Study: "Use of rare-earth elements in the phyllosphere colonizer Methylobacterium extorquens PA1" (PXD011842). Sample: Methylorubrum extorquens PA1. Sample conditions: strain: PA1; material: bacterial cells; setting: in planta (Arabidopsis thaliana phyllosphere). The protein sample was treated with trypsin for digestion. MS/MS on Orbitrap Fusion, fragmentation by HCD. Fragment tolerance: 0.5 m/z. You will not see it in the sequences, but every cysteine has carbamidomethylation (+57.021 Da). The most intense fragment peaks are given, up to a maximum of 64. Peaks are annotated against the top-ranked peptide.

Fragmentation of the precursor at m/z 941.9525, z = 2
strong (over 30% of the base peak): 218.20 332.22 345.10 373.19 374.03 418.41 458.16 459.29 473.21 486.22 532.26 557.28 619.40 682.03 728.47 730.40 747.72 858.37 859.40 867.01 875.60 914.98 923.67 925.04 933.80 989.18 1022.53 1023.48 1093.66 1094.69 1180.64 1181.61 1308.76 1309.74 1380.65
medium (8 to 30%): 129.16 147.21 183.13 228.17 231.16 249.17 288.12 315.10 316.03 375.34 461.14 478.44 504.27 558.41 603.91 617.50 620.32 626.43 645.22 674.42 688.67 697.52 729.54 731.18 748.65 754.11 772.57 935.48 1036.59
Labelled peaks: 1180.64 = y11, 486.22 = b5-H2O, 619.40 = y6, 1181.61 = y11 13C, 373.19 = b4-H2O, 557.28 = b6-H2O, 1022.53 = y9, 1093.66 = y10, 332.22 = y3, 532.26 = y5, 218.20 = y2, 1023.48 = y9 13C, 1308.76 = y12, 875.60 = y8, 558.41 = b6-H2O 13C, 461.14 = y4, 504.27 = b5, 249.17 = a2, 620.32 = y6 13C, 147.21 = y1, 129.16 = y1-H2O
Best hit: EFGGLAQSAFQQSAENAK
Probability: 0.99
Not ruled out: none
PTMs: none | Chemical formula: C81H123N23O29 | Calculated monoisotopic mass: 1881.8857 Da | Precursor error: +2.5 ppm | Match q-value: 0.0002 | Measured neutral mass: 1881.890 Da | Order not fixed by the main ion series: E1-L5